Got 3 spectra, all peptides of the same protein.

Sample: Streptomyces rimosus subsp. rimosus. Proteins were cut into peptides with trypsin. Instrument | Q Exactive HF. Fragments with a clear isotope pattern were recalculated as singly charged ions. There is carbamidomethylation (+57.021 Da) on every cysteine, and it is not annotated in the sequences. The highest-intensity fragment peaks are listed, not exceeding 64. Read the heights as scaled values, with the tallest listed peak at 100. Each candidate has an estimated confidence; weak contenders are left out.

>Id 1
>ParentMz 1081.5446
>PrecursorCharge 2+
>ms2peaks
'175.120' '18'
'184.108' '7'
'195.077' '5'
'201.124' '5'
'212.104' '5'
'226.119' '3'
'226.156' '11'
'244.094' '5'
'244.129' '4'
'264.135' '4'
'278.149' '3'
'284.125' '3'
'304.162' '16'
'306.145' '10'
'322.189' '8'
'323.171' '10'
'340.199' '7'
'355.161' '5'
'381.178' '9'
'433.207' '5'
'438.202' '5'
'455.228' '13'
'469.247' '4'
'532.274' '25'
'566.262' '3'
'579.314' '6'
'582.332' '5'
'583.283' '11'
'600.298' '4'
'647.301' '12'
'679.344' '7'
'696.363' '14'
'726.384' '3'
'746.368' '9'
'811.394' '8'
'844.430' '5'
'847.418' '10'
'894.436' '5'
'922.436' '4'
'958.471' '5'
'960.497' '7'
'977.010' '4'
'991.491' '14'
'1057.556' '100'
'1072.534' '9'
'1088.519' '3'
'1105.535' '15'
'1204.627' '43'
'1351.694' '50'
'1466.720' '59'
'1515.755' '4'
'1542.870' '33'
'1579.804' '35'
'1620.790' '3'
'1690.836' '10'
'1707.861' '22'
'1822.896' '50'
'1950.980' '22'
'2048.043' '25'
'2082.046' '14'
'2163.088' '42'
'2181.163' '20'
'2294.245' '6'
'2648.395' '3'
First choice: NPKDQLDFFPLTVDVEER
Assignment confidence: 0.99
Peaks accounted for:
175.120: y(1)
184.108: a(2)
195.077: b(2)-NH3
201.124: int. TV
212.104: b(2)
226.156: int. PK
244.094: int. DQ
244.129: int. KD
304.162: y(2)
322.189: b(3)-H2O
323.171: b(3)-NH3
340.199: b(3)
433.207: y(3)
438.202: b(4)-NH3
455.228: b(4)
532.274: y(4)
566.262: b(5)-NH3
583.283: b(5)
647.301: y(5)
679.344: b(6)-NH3
696.363: b(6)
746.368: y(6)
811.394: b(7)
847.418: y(7)
958.471: b(8)
960.497: y(8)
1057.556: y(9)
1072.534: precursor-H2O++
1088.519: b(9)-NH3
1105.535: b(9)
1204.627: y(10)
1351.694: y(11)
1466.720: y(12)
1579.804: y(13)
1690.836: y(14)-NH3
1707.861: y(14)
1822.896: y(15)
1950.980: y(16)
2048.043: y(17)

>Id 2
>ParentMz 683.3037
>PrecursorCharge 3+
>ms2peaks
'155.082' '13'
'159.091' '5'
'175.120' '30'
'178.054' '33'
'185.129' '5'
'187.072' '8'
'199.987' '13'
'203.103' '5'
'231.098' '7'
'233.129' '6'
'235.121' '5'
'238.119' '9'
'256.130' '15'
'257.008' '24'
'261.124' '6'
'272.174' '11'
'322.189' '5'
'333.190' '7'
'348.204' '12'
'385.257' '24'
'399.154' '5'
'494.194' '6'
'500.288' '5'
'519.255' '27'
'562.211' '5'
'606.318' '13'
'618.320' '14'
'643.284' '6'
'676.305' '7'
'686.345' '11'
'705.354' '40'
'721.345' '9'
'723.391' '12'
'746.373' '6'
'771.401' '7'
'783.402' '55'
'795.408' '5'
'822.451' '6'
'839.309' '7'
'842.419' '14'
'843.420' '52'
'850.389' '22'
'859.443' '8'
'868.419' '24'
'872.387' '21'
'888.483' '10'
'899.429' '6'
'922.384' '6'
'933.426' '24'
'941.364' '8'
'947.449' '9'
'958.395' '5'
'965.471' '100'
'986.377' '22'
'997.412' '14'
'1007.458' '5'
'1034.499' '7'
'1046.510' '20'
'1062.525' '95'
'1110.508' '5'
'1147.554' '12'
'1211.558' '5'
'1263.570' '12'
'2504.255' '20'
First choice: YM(ox)HNYNFPPYSVGETGR
Assignment confidence: 0.99
Peaks accounted for:
175.120: y(1)
333.190: y(3)
519.255: y(5)
562.211: b(4)
618.320: y(6)
705.354: y(7)
839.309: b(6)
868.419: y(8)
922.384: b(7)-CH4SO
947.449: y(9)-H2O
958.395: a(7)
965.471: y(9)
986.377: b(7)
1062.525: y(10)

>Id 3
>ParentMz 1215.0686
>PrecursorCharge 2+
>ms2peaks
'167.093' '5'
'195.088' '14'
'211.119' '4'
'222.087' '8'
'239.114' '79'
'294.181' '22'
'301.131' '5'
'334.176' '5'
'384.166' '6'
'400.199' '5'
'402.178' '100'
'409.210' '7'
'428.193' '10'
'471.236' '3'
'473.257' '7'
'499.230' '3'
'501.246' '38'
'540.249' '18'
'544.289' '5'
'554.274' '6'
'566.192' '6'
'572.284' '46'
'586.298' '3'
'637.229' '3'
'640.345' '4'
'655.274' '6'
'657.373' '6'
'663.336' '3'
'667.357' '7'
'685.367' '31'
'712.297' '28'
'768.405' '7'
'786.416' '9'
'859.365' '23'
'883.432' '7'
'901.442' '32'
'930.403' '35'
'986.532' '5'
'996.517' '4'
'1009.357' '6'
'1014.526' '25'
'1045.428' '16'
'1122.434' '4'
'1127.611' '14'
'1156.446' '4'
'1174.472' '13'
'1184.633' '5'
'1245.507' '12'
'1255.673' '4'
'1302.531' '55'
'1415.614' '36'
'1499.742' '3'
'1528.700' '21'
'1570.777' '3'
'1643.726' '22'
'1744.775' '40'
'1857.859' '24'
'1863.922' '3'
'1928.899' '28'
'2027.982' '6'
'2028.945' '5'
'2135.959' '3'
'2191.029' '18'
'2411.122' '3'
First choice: THYVALTDILGAEDAFGDMDFK
Assignment confidence: 0.99
Peaks accounted for:
211.119: a(2)
239.114: b(2)
294.181: y(2)
301.131: int. HY
334.176: int. YVA
384.166: b(3)-H2O
400.199: int. HYV
402.178: b(3)
409.210: y(3)
471.236: int. HYVA
501.246: b(4)
540.249: y(4)
544.289: a(5)
554.274: b(5)-H2O
572.284: b(5)
655.274: y(5)
657.373: a(6)
667.357: b(6)-H2O
685.367: b(6)
712.297: y(6)
768.405: b(7)-H2O
786.416: b(7)
859.365: y(7)
883.432: b(8)-H2O
901.442: b(8)
930.403: y(8)
986.532: a(9)
996.517: b(9)-H2O
1014.526: b(9)
1045.428: y(9)
1127.611: b(10)
1174.472: y(10)
1184.633: b(11)
1245.507: y(11)
1255.673: b(12)
1302.531: y(12)
1415.614: y(13)
1499.742: b(14)
1528.700: y(14)
1570.777: b(15)
1643.726: y(15)
1744.775: y(16)
1857.859: y(17)
1928.899: y(18)
2027.982: y(19)
2135.959: b(20)
2191.029: y(20)

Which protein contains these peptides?
Polyribonucleotide nucleotidyltransferase (pnp, A0ABY3YWZ8).

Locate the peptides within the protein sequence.
NPKDQLDFFPLTVDVEER (56-73), YMHNYNFPPYSVGETGR (400-416), THYVALTDILGAEDAFGDMDFK (501-522).

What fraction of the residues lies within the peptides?
Residue count: 57 covered of 736 total (8%).